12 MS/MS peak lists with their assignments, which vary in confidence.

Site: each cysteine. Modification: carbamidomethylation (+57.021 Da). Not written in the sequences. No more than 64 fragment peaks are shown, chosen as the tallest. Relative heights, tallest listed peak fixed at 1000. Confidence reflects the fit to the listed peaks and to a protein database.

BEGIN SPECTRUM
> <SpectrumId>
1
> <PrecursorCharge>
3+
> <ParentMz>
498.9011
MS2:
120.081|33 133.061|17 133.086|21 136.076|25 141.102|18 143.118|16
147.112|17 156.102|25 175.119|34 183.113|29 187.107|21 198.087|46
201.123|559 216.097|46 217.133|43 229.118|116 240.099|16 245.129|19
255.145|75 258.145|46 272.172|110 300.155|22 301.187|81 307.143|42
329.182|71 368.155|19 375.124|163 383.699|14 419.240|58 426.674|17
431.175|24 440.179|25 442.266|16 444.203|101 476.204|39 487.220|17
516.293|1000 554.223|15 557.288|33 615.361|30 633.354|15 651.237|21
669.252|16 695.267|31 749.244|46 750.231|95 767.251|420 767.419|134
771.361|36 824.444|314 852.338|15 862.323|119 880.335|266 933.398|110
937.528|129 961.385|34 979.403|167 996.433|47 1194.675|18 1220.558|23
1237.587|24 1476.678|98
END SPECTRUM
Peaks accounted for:
175.12  y1 +R
272.17  y2 +P
419.24  y3 +F
516.29  y4 +P
615.36  y5 +V
1237.59  y10
767.25  b6
880.34  b7 +L
979.40  b8 +V
255.15  y2-NH3
1220.56  y10-NH3
240.10  b2-H2O
368.16  b3-H2O
749.24  b6-H2O
750.23  b6-NH3
862.32  b7-H2O
961.39  b8-H2O
852.34  a7
201.12  DL-CO internal
217.13  PF-CO internal
229.12  DL internal
245.13  PF internal
120.08  Imm-F
Best candidate: EQQIDDLVPFPR plus a calcium ion in place of two protons (+37.947 Da), site not determined - probable
Measured neutral mass: 1493.681 Da

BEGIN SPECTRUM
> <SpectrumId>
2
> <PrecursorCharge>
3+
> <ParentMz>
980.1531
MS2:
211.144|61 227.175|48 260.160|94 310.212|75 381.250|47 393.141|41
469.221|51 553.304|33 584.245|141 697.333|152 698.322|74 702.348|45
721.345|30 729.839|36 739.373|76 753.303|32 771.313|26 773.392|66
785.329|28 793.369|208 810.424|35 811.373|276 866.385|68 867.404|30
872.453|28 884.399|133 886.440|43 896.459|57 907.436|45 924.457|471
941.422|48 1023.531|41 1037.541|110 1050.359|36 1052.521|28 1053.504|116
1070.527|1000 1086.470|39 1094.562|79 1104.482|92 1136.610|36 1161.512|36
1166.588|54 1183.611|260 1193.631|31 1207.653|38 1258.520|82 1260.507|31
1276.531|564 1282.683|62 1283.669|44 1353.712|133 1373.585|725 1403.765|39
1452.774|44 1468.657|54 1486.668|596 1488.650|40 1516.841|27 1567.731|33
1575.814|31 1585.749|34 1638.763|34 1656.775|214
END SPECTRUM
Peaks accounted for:
260.16  y2 +IQ
739.37  y6
886.44  y7 +F
1070.53  y9 +PS
1183.61  y10 +L
1282.68  y11 +V
1353.71  y12 +A
1452.77  y13 +V
227.18  b2 +LL
785.33  b8
884.40  b9 +V
941.42  b10 +G
1104.48  b11 +Y
1161.51  b12 +G
1276.53  b13 +D
1373.59  b14 +P
1486.67  b15 +L
1585.75  b16 +V
1656.78  b17 +A
1052.52  y9-H2O
1053.50  y9-NH3
1166.59  y10-NH3
866.39  b9-H2O
1086.47  b11-H2O
1258.52  b13-H2O
1468.66  b15-H2O
1567.73  b16-H2O
1638.76  b17-H2O
211.14  PL internal
310.21  PLV internal
381.25  PLVA internal
393.14  GYGD internal
469.22  PSFH internal
584.25  PSFHD internal
697.33  PSFHDI internal
Best candidate: LLSDDGD(-18.01)SVGYGDPLVAVLPSFHDINIQ - outside chance; alternatively LLSD(-18.01)DGDSVGYGDPLVAVLPSFHDINIQ - outside chance; alternatively LLSDD(-18.01)GDSVGYGDPLVAVLPSFHDINIQ - outside chance
Measured neutral mass: 2937.437 Da

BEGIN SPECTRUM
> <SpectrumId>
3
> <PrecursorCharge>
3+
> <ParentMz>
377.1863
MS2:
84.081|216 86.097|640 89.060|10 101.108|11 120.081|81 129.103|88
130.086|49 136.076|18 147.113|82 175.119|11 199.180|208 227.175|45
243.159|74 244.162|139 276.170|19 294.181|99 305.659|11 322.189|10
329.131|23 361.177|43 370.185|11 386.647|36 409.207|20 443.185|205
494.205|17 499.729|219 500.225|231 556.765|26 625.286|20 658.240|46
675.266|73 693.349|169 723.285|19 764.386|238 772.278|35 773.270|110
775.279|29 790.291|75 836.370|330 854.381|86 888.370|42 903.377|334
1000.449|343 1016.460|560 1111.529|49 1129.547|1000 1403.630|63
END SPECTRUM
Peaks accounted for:
147.11  y1 +K
294.18  y2 +F
409.21  y3 +D
675.27  y5 +VE(+37.95)
790.29  y6 +D
903.38  y7 +L
1016.46  y8 +I
227.18  b2 +LI
836.37  b7
129.10  y1-H2O
130.09  y1-NH3
276.17  y2-H2O
658.24  y5-NH3
329.13  y5-H2O++
772.28  y6-H2O
773.27  y6-NH3
386.65  y6-H2O++
443.19  y7-H2O++
499.73  y8-H2O++
500.23  y8-NH3++
199.18  a2
1129.55  prec
84.08  Imm-K-NH3
86.10  Imm-L/I
101.11  Imm-K
120.08  Imm-F
Best candidate: LILDVEDFK with a calcium ion in place of two protons (+37.947 Da); the site is not settled - probable
Measured neutral mass: 1128.537 Da

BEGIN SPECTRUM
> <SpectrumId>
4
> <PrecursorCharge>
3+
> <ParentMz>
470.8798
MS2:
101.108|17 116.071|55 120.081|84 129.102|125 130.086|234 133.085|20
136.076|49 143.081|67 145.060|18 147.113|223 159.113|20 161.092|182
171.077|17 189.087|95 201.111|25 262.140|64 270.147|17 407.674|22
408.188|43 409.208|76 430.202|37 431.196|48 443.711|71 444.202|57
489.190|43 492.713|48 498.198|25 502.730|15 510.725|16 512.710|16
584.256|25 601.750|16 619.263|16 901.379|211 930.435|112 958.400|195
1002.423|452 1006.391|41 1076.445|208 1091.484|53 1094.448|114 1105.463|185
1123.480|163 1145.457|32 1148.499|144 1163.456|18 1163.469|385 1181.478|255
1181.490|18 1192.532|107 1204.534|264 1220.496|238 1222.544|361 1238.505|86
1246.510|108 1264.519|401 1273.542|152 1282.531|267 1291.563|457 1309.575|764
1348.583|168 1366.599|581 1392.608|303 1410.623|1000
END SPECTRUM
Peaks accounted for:
147.11  y1 +K
262.14  y2 +D
409.21  y3 +F
512.71  y8++
1123.48  y9 +V
1222.54  y10 +V
408.19  y10+++
1309.58  y11 +S
189.09  b2 +TS
1002.42  b9
1264.52  b11 +FD
129.10  y1-H2O
130.09  y1-NH3
1006.39  y8-H2O
1105.46  y9-H2O
1204.53  y10-H2O
1291.56  y11-H2O
171.08  b2-H2O
270.15  b3-H2O
1246.51  b11-H2O
161.09  a2
1410.62  prec
101.11  Imm-K
120.08  Imm-F
Best candidate: TSVVAFPFDFDK with a calcium ion in place of two protons (+37.947 Da) (unlocalised) - probable
Measured neutral mass: 1409.618 Da

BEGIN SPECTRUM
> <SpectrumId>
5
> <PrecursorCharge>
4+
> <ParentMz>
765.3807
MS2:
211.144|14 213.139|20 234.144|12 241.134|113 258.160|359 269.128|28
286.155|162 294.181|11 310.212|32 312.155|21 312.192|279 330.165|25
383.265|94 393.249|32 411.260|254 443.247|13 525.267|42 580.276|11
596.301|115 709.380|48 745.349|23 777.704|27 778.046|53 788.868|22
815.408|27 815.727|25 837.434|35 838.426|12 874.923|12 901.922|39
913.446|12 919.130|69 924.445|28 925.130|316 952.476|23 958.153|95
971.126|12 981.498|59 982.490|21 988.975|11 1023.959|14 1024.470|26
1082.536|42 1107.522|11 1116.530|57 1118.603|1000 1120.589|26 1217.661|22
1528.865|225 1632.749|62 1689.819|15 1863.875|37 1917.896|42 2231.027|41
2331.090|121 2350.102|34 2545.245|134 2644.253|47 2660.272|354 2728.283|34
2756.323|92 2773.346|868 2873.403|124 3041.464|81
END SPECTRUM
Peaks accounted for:
234.14  y2 +SK
525.27  y5 +GAY
596.30  y6 +A
709.38  y7 +I
837.43  y9 +GA
981.50  y11 +GS
1082.54  y12 +T
1632.75  y17
901.92  y19++ +GI
1917.90  y20 +D
1023.96  y21++ +E
1116.53  y23++ +GK
2331.09  y24 +V
777.70  y24+++
815.41  y25+++ +I
2545.25  y26 +T
2660.27  y27 +D
2773.35  y28 +I
925.13  y28+++
958.15  y29+++ +V
286.16  b2 +WV
1863.88  b17
988.98  b18++ +L
2350.10  b23
1107.52  y23-H2O++
2756.32  y28-NH3
2644.25  b27-H2O
258.16  a2
312.16  IDT-H2O internal
330.17  IDT internal
443.25  IDTI internal
Best candidate: WVIDTIVGKEDGIGVENLTGSGAIAGAYSK with a calcium ion in place of two protons (+37.947 Da) (unlocalised) - probable
Measured neutral mass: 3057.494 Da

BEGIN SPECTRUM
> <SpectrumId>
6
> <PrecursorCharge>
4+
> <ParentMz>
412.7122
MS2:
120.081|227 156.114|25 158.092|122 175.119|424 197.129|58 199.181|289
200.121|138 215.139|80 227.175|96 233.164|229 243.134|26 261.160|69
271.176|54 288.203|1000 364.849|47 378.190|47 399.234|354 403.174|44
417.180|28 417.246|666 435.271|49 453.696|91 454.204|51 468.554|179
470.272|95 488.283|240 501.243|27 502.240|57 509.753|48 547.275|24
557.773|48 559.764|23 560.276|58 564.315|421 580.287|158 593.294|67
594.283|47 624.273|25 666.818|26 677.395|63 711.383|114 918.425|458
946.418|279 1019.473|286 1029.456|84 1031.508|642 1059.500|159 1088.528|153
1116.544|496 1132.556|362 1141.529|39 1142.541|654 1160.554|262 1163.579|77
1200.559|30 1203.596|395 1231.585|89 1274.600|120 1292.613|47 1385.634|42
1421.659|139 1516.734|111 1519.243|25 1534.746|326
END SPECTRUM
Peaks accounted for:
175.12  y1 +R
288.20  y2 +L
417.25  y3 +E
488.28  y4 +A
1292.61  y12
1421.66  y13 +E
1534.75  y14 +L
227.18  b2 +LL
946.42  b9
1059.50  b10 +L
1160.55  b11 +T
1231.59  b12 +A
158.09  y1-NH3
271.18  y2-NH3
399.23  y3-H2O
200.12  y3-H2O++
470.27  y4-H2O
1274.60  y12-H2O
1516.73  y14-H2O
1142.54  b11-H2O
199.18  a2
918.43  a9
1031.51  a10
1132.56  a11
1203.60  a12
197.13  LT-H2O internal
215.14  LT internal
243.13  LE internal
Best candidate: LLEEAPSPALTAELR with a calcium ion in place of two protons (+37.947 Da); the site is not settled - probable
Measured neutral mass: 1646.820 Da

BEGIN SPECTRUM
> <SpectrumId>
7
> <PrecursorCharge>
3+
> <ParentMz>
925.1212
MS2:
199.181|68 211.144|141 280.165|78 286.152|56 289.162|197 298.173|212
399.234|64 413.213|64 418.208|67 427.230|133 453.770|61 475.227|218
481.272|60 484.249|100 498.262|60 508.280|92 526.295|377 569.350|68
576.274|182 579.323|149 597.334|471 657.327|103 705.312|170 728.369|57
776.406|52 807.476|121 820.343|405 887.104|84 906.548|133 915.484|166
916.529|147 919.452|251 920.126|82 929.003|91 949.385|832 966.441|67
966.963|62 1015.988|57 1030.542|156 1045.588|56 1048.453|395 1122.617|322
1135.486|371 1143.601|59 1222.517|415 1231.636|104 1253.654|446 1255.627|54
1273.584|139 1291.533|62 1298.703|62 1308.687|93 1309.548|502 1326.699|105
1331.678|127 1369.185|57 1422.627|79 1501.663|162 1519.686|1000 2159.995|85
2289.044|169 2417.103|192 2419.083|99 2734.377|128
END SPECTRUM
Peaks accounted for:
289.16  y3 +GGR
418.21  y4 +E
475.23  y5 +G
576.27  y6 +T
705.31  y7 +E
820.34  y8 +D
949.39  y9 +E
1048.45  y10 +V
1135.49  y11 +S
1222.52  y12 +S
1309.55  y13 +S
1422.63  y14 +L
1519.69  y15 +P
427.23  b6
526.30  b7 +V
597.33  b8 +A
807.48  b10 +PL
906.55  b11 +V
1122.62  b13 +TD
1253.65  b14 +M
1291.53  y13-H2O
1501.66  y15-H2O
579.32  b8-H2O
399.23  a6
211.14  PL internal
280.17  PLS-H2O internal
298.17  PLS internal
657.33  PLVTDM internal
Best candidate: LGGAGAVAPLVTDMPLSSSVEDETGEGGR with an M+1 precursor - secure
Chemical formula: C115H190N32O45S; Share of listed intensity explained: 69%; Measured neutral mass: 2772.342 Da (M+1 peak)

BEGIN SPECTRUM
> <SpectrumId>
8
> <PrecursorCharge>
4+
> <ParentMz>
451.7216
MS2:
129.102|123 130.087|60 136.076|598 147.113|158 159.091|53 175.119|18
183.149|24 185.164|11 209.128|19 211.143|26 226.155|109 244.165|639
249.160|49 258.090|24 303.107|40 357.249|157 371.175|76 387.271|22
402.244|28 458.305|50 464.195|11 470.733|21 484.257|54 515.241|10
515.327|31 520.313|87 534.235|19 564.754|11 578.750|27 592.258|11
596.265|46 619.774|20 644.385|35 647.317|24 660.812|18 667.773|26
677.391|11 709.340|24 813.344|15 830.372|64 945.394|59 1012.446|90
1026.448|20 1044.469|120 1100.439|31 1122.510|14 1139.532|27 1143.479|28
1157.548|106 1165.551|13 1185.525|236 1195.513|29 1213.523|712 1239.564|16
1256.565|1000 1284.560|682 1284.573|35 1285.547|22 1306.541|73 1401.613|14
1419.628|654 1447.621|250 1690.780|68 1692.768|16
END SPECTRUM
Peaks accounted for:
147.11  y1 +K
244.17  y2 +P
357.25  y3 +L
520.31  y4 +Y
945.39  y9
1044.47  y10 +V
1157.55  y11 +L
660.81  y12++ +Y
1690.78  y15 +PCI
211.14  b2 +LP
371.18  b3 +C
484.26  b4 +I
647.32  b5 +Y
1012.45  b8 +LVD(+37.95)
1213.52  b11 +SGG
1284.56  b12 +A
1447.62  b13 +Y
129.10  y1-H2O
130.09  y1-NH3
226.16  y2-H2O
464.20  y9-H2O++
1026.45  y10-H2O
1139.53  y11-H2O
1195.51  b11-H2O
183.15  a2
1185.53  a11
1256.57  a12
1419.63  a13
258.09  PC internal
534.24  PCIY internal
136.08  Imm-Y
Best candidate: LPCIYLVDSGGAYLPK with a calcium ion in place of two protons (+37.947 Da) (unlocalised) - probable
Measured neutral mass: 1802.857 Da

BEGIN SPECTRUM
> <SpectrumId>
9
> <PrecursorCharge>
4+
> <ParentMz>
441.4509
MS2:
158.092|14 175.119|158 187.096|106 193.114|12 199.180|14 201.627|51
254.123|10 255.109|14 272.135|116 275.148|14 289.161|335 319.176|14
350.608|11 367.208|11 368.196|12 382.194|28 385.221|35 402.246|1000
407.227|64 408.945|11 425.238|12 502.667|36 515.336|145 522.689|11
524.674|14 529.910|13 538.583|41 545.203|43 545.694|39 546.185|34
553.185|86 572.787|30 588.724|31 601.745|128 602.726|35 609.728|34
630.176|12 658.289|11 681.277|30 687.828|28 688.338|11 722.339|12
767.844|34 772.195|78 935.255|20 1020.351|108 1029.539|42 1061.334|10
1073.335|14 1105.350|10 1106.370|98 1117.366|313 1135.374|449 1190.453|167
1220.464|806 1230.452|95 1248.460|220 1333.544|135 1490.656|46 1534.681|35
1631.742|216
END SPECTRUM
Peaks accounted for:
175.12  y1 +R
289.16  y2 +N
402.25  y3 +L
201.63  y3++
572.79  y9++
687.83  y11++ +TE
1534.68  y12 +C
767.84  y12++
1631.74  y13 +P
772.20  b6
935.26  b7 +Y
1135.37  b9 +LS
1248.46  b10 +L
158.09  y1-NH3
272.14  y2-NH3
385.22  y3-NH3
193.11  y3-NH3++
1117.37  b9-H2O
1230.45  b10-H2O
1220.46  a10
Best candidate: MPCTEDYLSLILNR + a calcium ion in place of two protons (+37.947 Da) (site open) - probable
Measured neutral mass: 1761.774 Da

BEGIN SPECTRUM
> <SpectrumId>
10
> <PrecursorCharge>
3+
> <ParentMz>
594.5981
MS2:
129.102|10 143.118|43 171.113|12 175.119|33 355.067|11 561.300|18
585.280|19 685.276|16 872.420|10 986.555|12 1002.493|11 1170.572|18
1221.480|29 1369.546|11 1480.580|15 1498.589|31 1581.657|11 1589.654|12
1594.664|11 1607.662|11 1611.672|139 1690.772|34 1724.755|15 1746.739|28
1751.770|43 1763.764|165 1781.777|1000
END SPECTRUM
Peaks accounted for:
175.12  y1 +R
561.30  y4 +EKE
1369.55  y11
685.28  y11++
1498.59  y12 +E
1611.67  y13 +L
1724.76  y14 +I
171.11  b2 +GI
1221.48  b11
1607.66  b14 +EKE
1480.58  y12-H2O
1589.65  b14-H2O
143.12  a2
1781.78  prec
Best candidate: GILEAHLSSCDEKER + a calcium ion in place of two protons (+37.947 Da) (site open) - uncertain
Measured neutral mass: 1780.772 Da

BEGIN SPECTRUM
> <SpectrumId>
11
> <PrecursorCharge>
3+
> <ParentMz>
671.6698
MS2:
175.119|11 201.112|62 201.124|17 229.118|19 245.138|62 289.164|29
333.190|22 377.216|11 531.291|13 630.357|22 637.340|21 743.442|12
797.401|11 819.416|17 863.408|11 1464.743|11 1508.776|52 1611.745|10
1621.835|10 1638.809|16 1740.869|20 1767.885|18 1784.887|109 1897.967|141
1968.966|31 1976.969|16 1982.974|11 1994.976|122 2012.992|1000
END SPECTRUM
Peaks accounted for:
175.12  y1 +R
531.29  y4 +ENL
630.36  y5 +V
743.44  y6 +I
819.42  y15++
1784.89  y16 +F
1897.97  y17 +L
229.12  b2 +DL
1611.75  b15
201.12  a2
2012.99  prec
Best candidate: DLFEGILQAGSTIVENLR + a calcium ion in place of two protons (+37.947 Da) (site open) - uncertain
Measured neutral mass: 2011.988 Da

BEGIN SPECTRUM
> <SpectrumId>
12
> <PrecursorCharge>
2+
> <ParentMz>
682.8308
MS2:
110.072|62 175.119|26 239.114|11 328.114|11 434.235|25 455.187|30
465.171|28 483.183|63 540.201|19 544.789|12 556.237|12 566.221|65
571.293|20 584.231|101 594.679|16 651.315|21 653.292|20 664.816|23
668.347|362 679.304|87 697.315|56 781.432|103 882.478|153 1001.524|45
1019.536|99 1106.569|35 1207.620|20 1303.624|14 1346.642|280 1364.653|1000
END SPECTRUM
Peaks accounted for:
175.12  y1 +R
434.24  y4 +SAT
571.29  y5 +H
668.35  y6 +P
781.43  y7 +L
882.48  y8 +T
1019.54  y9 +H
1106.57  y10 +S
1207.62  y11 +T
483.18  b4
584.23  b5 +T
697.32  b6 +L
651.32  y6-NH3
1001.52  y9-H2O
328.11  b3-H2O
465.17  b4-H2O
566.22  b5-H2O
679.30  b6-H2O
455.19  a4
556.24  a5
1364.65  prec
239.11  HT internal
110.07  Imm-H
Best candidate: (+27.99)-ETSHTLPHSATR - probable
Chemical formula: C56H89N19O21; Share of listed intensity explained: 86%; Measured neutral mass: 1363.647 Da

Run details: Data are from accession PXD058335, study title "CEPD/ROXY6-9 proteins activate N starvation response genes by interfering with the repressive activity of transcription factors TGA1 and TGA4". Taxon: Arabidopsis thaliana. Roots labeled with 150 µM biotin for 1 h; streptavidin bead enrichment of biotinylated proteins, SDS-PAGE in-gel trypsin digest, C18 StageTip cleanup; nanoLC-MS/MS on Q Exactive HF, DDA top10 HCD. The proteins were cleaved with trypsin. The instrument in this experiment was Q Exactive HF. The software merged each recognised isotope cluster into one peak at charge 1.